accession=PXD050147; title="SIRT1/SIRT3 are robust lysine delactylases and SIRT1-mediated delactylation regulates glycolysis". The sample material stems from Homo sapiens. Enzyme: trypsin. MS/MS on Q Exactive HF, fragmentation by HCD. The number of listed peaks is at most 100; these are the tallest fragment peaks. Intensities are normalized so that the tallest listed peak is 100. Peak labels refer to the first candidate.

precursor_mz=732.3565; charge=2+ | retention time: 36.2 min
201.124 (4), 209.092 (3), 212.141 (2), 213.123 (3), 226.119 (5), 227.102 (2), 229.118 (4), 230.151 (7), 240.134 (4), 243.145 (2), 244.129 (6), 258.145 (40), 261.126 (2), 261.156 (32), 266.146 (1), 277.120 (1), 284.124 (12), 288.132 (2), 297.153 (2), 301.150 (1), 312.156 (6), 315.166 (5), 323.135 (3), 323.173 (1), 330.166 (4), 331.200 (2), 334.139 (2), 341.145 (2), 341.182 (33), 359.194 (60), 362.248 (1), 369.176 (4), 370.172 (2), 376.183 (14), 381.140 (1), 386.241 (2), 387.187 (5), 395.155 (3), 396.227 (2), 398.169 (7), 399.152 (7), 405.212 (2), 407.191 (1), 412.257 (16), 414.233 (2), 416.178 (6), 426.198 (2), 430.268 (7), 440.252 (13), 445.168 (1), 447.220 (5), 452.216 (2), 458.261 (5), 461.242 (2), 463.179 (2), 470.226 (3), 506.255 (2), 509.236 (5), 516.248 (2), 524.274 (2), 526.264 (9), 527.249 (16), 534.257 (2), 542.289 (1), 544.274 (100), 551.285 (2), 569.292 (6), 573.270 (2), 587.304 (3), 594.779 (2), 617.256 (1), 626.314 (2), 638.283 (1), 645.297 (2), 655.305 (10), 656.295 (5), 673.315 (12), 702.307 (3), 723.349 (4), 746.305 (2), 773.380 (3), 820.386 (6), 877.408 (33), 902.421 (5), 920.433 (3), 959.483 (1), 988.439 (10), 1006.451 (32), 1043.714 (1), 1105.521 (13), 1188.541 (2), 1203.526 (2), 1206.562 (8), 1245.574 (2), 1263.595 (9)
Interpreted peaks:
y2 261.156
y3 376.183
y4 447.220
y5 544.274
y6 673.315
y7 820.386
y8 877.408
y9 1006.451
y10 1105.521
y11 1206.562
y12 1263.595
b2 258.145
b3 359.194
b4 458.261
b5 587.304
b8 920.433
y2-H2O 243.145
y2-NH3 244.129
y5-H2O 526.264
y5-NH3 527.249
y6-H2O 655.305
y6-NH3 656.295
y9-H2O 988.439
y11-H2O^2+ 594.779
y12-H2O 1245.574
b2-H2O 240.134
b3-H2O 341.182
b4-H2O 440.252
b5-H2O 569.292
b6-H2O 626.314
b7-H2O 773.380
b8-H2O 902.421
a2 230.151
a3 331.200
a4 430.268
precursor-H2O^2+ 723.349
internal TV 201.124
internal EP-H2O 209.092
internal EP 227.102
internal VE 229.118
internal FE 277.120
internal PAD 284.124
internal TVE-H2O 312.156
internal TVE 330.166
internal EGF 334.139
internal GTVE 387.187
internal PADN 398.169
Candidates, best first: {"K[+72.0211]GTVEGFEPADNK": "fairly confident, 90%"}
Modified residues: lactylation on K1 | Formula: C63H98N16O24 | Monoisotopic mass: 1462.6940 Da | Error: +3.0 ppm | Explained intensity: 82% | Bonds covered: 11 of 12 | Source protein: Signal recognition particle 14 kDa protein (SRP14, P37108) | Species: Homo sapiens | Order not shown by the fragments: N12-K13